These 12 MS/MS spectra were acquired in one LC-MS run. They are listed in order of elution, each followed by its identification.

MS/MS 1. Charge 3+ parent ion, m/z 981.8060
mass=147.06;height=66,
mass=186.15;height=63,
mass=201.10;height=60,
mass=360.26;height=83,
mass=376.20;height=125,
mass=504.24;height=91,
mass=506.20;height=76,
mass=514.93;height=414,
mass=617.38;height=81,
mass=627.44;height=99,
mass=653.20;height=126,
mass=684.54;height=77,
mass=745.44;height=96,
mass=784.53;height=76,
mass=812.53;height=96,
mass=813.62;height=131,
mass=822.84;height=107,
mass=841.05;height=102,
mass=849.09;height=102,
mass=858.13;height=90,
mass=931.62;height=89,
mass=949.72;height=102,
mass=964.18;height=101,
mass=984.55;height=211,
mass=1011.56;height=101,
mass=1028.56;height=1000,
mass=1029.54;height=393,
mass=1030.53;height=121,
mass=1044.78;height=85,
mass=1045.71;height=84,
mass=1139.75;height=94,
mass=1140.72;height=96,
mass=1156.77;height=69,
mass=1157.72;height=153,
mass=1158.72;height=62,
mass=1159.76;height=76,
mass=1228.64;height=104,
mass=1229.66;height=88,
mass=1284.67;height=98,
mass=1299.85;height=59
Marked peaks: {"147.06": "y1", "376.20": "y3", "504.24": "y4", "514.93": "y9^2", "617.38": "y5", "627.44": "b5", "745.44": "y6", "784.53": "a7", "812.53": "b7", "813.62": "b15-18^2", "822.84": "b15^2", "849.09": "b16-18^2", "858.13": "b16^2", "931.62": "y8", "984.55": "b9", "1011.56": "y9-17", "1028.56": "y9", "1029.54": "y9+i", "1139.75": "y10-18 or b11-17", "1140.72": "y10-17", "1156.77": "b11", "1157.72": "y10", "1228.64": "y11", "1229.66": "y11+i", "1284.67": "b12", "1299.85": "y12"}
Proposed peptide: IRLEDGQTADGQTEEAAEPGEQLQTQK isolated at M+1 - 90%
Modifications: none
Neutral mass: 2942.396 Da (M+1 peak)

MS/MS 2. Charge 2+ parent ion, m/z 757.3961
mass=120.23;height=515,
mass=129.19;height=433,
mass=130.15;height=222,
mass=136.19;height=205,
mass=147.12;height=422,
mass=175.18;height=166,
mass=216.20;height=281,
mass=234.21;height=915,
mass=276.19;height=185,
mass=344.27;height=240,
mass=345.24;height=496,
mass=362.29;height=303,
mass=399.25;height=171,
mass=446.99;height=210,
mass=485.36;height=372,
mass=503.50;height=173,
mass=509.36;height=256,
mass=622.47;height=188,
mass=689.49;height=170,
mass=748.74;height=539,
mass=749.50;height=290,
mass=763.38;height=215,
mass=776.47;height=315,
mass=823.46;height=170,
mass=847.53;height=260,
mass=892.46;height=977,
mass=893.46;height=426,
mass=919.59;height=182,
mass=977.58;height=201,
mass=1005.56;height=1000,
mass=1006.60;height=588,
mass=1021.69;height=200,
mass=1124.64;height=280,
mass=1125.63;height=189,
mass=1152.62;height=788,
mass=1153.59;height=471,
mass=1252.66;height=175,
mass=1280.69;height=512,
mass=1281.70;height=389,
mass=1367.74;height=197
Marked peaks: {"120.23": "imm(F)", "129.19": "a1", "136.19": "imm(Y)", "147.12": "y1", "216.20": "y2-18", "234.21": "y2", "344.27": "y3-18", "345.24": "y3-17", "362.29": "y3", "446.99": "b7^2", "503.50": "b8^2", "509.36": "y4", "622.47": "y5", "748.74": "p-18^2", "763.38": "b6", "892.46": "b7", "893.46": "b7+i", "977.58": "a8", "1005.56": "b8", "1006.60": "b8+i", "1124.64": "a9", "1152.62": "b9", "1153.59": "b9+i", "1252.66": "a10", "1280.69": "b10", "1281.70": "b10+i", "1367.74": "b11"}
Proposed peptide: RQVLCYELFQSK - 90%
Organism: Homo sapiens
Neutral mass: 1512.778 Da

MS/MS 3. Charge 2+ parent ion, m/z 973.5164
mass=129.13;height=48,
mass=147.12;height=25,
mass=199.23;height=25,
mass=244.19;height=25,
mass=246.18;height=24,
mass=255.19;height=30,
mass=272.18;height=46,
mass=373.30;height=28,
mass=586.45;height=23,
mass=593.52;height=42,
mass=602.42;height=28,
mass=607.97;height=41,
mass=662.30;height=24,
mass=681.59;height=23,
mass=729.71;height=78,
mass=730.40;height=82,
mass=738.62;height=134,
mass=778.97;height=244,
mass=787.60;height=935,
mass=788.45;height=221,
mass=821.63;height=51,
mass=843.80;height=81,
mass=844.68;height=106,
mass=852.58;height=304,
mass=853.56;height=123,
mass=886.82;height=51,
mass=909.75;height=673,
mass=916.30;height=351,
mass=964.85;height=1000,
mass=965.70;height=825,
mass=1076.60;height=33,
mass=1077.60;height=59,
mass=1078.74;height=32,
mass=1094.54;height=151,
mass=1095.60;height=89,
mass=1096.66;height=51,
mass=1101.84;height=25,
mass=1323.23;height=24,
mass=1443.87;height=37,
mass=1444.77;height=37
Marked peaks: {"129.13": "y1-18", "147.12": "y1", "244.19": "a2", "255.19": "b2-17", "272.18": "b2", "373.30": "y3", "602.42": "y5", "787.60": "b12^2", "843.80": "b13^2", "852.58": "y7", "853.56": "y7+i", "916.30": "y14^2", "964.85": "p-18^2", "1076.60": "b8-18", "1077.60": "b8-17", "1078.74": "b8-17+i", "1094.54": "b8", "1095.60": "b8+i"}
Proposed peptide: DRLQYFRDHINDIIK - 99%
Modifications: none
Organism: Homo sapiens
Neutral mass: 1945.018 Da

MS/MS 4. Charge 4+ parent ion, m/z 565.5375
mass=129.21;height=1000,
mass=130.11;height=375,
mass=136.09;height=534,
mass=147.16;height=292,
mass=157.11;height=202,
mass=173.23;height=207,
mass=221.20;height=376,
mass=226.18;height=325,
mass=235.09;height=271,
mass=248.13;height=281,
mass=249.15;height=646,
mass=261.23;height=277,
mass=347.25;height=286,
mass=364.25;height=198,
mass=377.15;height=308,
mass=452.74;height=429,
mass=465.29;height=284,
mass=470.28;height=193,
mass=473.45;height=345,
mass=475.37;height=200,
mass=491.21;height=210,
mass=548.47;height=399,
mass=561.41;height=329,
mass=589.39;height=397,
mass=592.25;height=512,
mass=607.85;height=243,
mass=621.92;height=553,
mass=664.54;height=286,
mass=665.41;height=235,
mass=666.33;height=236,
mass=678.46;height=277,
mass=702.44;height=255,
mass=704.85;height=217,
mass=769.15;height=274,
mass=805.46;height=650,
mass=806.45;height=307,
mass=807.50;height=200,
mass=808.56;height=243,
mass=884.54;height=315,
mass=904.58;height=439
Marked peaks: {"129.21": "y1-18", "147.16": "y1", "221.20": "a2", "248.13": "y2", "249.15": "b2", "347.25": "y3", "377.15": "b3", "452.74": "b11^3 or y8^2", "470.28": "y12^3", "475.37": "y4", "491.21": "b4", "548.47": "b9^2", "561.41": "p-18^4", "589.39": "y5", "592.25": "b5", "621.92": "b10^2", "678.46": "b11^2", "702.44": "y6", "704.85": "y12^2", "769.15": "y13^2", "805.46": "y7", "806.45": "y7+i", "904.58": "y8"}
Proposed peptide: [-17.0265]-QHQNTMEDKFIVCLNKVTK - 90%
Organism: Homo sapiens
Neutral mass: 2258.121 Da

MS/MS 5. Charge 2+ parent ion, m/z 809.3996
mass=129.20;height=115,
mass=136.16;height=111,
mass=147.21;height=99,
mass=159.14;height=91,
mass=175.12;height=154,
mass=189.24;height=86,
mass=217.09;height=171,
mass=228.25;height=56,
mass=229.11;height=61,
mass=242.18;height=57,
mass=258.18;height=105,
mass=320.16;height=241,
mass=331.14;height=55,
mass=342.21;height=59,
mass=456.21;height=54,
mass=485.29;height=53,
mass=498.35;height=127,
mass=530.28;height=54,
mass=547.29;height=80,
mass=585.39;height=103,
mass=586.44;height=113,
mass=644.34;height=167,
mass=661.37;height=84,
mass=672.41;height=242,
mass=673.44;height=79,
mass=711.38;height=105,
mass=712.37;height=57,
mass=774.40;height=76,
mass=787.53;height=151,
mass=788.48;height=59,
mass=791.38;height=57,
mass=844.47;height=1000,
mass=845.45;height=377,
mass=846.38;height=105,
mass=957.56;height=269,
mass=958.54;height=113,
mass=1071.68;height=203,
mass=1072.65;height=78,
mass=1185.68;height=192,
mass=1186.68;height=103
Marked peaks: {"175.12": "y1", "189.24": "a2", "217.09": "b2", "320.16": "b3", "498.35": "y4", "530.28": "b5-17", "547.29": "b5", "585.39": "y5", "644.34": "b6-17", "661.37": "b6", "672.41": "y6", "673.44": "y6+i", "774.40": "b7", "787.53": "y7", "788.48": "y7+i", "844.47": "y8", "845.45": "y8+i", "957.56": "y9", "958.54": "y9+i", "1071.68": "y10", "1072.65": "y10+i", "1185.68": "y11", "1186.68": "y11+i"}
Proposed peptide: SECLNNIGDSSPLIR - 90%
Organism: Homo sapiens
Neutral mass: 1616.785 Da

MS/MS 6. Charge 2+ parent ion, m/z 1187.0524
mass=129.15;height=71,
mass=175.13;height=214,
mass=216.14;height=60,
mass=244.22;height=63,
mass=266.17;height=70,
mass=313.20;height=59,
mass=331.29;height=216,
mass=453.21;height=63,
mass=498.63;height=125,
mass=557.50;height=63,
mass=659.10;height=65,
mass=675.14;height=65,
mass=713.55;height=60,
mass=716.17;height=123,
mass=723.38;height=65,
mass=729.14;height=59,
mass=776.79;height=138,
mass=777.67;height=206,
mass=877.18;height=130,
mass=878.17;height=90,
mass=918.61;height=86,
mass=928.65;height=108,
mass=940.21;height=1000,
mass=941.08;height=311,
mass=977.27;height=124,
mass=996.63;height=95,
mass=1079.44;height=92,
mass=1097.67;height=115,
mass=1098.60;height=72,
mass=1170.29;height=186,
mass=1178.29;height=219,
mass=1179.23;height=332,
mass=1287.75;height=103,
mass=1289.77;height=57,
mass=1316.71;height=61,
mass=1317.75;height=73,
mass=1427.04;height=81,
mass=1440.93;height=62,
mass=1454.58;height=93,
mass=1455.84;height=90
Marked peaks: {"175.13": "y1", "313.20": "y2-18", "331.29": "y2", "659.10": "y11^2", "713.55": "b6", "716.17": "y12^2", "928.65": "y7", "940.21": "y16^2", "1079.44": "y18^2", "1097.67": "y9-17", "1098.60": "y9-17+i", "1178.29": "p-18^2"}
Proposed peptide: LCYDAFTENMAGENQLLERR - 90%
Organism: Homo sapiens
Neutral mass: 2372.090 Da

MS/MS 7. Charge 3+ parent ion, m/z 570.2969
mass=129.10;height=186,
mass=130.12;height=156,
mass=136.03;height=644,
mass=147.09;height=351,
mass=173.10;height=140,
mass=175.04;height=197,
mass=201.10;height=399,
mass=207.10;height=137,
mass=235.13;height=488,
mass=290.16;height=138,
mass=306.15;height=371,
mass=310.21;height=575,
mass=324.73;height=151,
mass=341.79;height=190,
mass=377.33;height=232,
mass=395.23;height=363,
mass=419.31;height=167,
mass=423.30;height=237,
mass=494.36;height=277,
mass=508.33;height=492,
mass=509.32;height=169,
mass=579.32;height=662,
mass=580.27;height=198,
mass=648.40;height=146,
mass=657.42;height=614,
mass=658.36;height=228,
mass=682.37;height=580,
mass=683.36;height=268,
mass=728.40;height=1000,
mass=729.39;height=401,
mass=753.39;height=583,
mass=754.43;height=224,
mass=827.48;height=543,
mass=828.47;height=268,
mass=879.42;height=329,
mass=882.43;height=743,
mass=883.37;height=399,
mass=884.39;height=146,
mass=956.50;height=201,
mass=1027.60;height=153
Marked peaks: {"129.10": "y1-18", "136.03": "imm(Y)", "147.09": "y1", "290.16": "b6^2", "310.21": "y2", "341.79": "b7^2", "377.33": "b8^2", "395.23": "b4", "423.30": "y3", "494.36": "y4", "508.33": "b5", "509.32": "b5+i", "579.32": "b6", "580.27": "b6+i", "657.42": "y5", "658.36": "y5+i", "682.37": "b7", "683.36": "b7+i", "728.40": "y6", "729.39": "y6+i", "753.39": "b8", "754.43": "b8+i", "827.48": "y7", "828.47": "y7+i", "882.43": "b9", "883.37": "b9+i", "956.50": "y8", "1027.60": "y9"}
Proposed peptide: HGSILACAEVAYALYK - 90%
Organism: Homo sapiens
Neutral mass: 1707.869 Da

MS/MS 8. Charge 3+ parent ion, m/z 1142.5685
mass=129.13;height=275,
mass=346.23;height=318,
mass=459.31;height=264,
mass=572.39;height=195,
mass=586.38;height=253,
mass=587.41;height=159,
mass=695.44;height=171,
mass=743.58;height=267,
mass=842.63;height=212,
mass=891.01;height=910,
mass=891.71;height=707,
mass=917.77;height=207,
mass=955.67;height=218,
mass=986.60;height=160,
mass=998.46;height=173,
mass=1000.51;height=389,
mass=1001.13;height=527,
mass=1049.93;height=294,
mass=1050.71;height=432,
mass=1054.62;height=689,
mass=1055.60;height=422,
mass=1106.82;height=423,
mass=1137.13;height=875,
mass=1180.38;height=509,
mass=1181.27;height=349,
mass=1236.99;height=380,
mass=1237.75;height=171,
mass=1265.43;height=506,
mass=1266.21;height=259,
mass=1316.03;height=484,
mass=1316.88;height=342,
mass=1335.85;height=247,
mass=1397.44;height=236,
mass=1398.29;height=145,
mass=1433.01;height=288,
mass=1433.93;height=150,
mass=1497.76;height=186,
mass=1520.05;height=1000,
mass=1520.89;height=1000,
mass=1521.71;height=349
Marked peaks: {"743.58": "y6", "842.63": "y7", "917.77": "y16^2", "955.67": "y26^3", "998.46": "y27^3", "1054.62": "y9", "1055.60": "y9+i", "1180.38": "y21^2", "1236.99": "y22^2", "1265.43": "y23^2", "1316.03": "y24^2", "1397.44": "y25^2", "1433.01": "y26^2", "1497.76": "y27^2"}
Proposed peptide: ESCLEAYTGIVQGLKGDQENVHPDVMLVQPR - 90%
Organism: Homo sapiens
Neutral mass: 3424.684 Da

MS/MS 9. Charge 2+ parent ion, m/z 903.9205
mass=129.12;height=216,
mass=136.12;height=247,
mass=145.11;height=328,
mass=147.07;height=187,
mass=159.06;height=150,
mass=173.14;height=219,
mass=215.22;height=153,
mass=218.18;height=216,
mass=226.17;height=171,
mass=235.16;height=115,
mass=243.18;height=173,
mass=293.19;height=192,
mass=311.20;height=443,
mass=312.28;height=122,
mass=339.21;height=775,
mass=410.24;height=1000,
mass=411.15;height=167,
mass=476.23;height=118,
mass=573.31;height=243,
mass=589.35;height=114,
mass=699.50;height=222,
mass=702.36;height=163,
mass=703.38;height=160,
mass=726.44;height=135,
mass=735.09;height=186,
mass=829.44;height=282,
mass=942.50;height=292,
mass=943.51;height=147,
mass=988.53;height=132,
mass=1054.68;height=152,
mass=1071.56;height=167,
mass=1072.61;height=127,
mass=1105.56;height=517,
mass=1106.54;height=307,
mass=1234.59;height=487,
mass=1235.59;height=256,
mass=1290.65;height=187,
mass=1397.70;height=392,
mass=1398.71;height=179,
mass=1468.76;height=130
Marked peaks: {"129.12": "y1-18", "136.12": "imm(Y)", "147.07": "y1", "218.18": "y2", "226.17": "b2", "311.20": "a3", "339.21": "b3", "410.24": "b4", "411.15": "b4+i", "476.23": "y4", "573.31": "b5", "589.35": "y5", "699.50": "y11^2", "702.36": "b6", "726.44": "y6", "735.09": "y12^2", "829.44": "y7", "942.50": "y8", "943.51": "y8+i", "1105.56": "y9", "1106.54": "y9+i", "1234.59": "y10", "1235.59": "y10+i", "1397.70": "y11", "1398.71": "y11+i", "1468.76": "y12"}
Proposed peptide: [-17.0265]-QNIAYEYLCHLEEAK - 90%
Organism: Homo sapiens
Neutral mass: 1805.826 Da

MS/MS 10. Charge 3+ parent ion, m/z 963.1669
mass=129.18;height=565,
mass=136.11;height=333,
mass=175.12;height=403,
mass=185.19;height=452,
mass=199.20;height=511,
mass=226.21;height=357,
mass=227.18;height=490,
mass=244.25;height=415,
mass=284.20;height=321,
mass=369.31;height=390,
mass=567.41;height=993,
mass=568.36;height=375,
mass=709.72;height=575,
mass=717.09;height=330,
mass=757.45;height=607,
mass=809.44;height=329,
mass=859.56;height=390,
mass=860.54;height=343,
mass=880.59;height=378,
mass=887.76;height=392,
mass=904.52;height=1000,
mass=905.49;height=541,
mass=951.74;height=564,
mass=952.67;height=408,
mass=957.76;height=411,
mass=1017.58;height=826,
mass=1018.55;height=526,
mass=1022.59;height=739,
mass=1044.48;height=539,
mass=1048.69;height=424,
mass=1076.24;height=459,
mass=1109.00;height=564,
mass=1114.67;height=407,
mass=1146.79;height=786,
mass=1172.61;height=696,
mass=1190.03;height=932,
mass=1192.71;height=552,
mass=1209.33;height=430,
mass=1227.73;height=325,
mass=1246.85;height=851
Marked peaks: {"175.12": "y1", "185.19": "b2", "717.09": "y13^2", "757.45": "y7", "887.76": "y16^2", "904.52": "y8", "905.49": "y8+i", "1017.58": "y9", "1018.55": "y9+i", "1114.67": "b10", "1227.73": "b11"}
Proposed peptide: LALSEEDKEVIIDSTNIIFHCAATVR - 90%
Organism: Homo sapiens
Neutral mass: 2886.479 Da

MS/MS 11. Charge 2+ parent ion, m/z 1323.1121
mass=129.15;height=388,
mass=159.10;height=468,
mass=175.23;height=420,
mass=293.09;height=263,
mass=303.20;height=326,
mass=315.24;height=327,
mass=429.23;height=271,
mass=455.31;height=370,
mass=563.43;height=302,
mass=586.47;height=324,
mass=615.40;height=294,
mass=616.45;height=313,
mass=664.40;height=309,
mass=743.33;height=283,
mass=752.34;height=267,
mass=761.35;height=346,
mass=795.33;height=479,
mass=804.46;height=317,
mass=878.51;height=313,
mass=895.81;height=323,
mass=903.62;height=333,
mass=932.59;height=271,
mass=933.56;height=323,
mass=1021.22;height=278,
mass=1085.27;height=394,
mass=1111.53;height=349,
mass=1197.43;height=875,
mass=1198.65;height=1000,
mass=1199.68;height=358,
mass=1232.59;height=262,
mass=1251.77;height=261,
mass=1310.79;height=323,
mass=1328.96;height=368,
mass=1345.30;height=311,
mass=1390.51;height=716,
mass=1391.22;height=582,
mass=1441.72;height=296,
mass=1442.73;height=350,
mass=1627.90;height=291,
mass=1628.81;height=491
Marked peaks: {"159.10": "imm(W)", "175.23": "y1", "303.20": "y2", "563.43": "y4", "615.40": "b5", "761.35": "b6-17", "795.33": "y6", "1197.43": "y10", "1310.79": "y11", "1441.72": "y12"}
Proposed peptide: VNWQSYLQGQMISAEDCEFIQR - 90%
Organism: Homo sapiens
Neutral mass: 2644.210 Da

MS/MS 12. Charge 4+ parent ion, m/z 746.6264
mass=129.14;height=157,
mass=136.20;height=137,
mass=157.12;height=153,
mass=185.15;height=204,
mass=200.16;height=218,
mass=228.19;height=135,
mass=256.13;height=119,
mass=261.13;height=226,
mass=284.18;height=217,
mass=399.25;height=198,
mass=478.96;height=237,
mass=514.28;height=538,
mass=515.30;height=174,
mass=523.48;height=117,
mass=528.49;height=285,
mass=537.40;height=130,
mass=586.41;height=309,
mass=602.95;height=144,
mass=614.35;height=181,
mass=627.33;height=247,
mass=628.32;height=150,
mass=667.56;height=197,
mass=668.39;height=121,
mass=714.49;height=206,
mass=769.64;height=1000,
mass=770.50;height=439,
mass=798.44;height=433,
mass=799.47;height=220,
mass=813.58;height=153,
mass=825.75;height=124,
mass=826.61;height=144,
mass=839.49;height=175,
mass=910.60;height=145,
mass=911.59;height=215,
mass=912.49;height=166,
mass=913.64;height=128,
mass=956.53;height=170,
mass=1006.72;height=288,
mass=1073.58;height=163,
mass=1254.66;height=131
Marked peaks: {"129.14": "y1-18", "157.12": "a2", "185.15": "b2", "256.13": "y4^2", "284.18": "y2", "537.40": "b12^2", "602.95": "b13^2", "614.35": "y5", "667.56": "b14^2", "769.64": "y13^2", "798.44": "y7", "799.47": "y7+i", "839.49": "y23^3", "911.59": "y8", "1006.72": "y9-18", "1073.58": "b12", "1254.66": "y11"}
Proposed peptide: SPSPVHGAGPSVMEIPWDDLIALCINHK - 90%
Organism: Homo sapiens
Neutral mass: 2982.476 Da

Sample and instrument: Sample: Homo sapiens. The sample: strain: HEK; material: cell lysate; extract: GFP-Trap immunoprecipitation, on-bead trypsin/LysC digest; time: 2 days after transfection. The proteins were cleaved with trypsin. Instrument used: Orbitrap Fusion. Fragmentation used: HCD. Fragments were measured at unit resolution, so match them within 0.5 m/z.